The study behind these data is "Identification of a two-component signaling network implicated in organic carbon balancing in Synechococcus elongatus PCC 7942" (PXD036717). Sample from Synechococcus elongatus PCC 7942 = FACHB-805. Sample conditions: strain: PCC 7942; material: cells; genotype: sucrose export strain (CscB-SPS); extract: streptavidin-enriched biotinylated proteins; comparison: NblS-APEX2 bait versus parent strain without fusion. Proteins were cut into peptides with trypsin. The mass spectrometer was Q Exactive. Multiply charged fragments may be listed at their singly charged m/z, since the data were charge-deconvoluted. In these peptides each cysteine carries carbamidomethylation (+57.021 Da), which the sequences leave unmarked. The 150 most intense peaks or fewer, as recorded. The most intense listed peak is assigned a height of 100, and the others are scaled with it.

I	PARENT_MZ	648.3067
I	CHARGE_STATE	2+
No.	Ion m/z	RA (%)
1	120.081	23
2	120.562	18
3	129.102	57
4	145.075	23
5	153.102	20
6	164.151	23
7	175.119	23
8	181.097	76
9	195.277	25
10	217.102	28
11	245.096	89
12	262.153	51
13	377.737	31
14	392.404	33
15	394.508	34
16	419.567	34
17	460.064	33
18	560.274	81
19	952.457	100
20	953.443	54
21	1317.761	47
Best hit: M(+15.99)PVNEFTAQSR
Confidence in the match: good
Runners-up: nothing close
Modifications: oxidation on M1; Precursor error: +1.0 ppm; Intensity explained: 43%; Bonds covered: 4 of 10; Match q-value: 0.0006; From protein: DNA gyrase subunit A (gyrA, Q31RN3); Measured neutral mass: 1294.599 Da; Residues the ladder does not order: M1-P2, N4-Q9
Matched peaks: 120.081 -> immonium F, 175.119 -> y1, 181.097 -> b2-CH4SO, 217.102 -> a2, 245.096 -> b2, 262.153 -> y2, 952.457 -> y8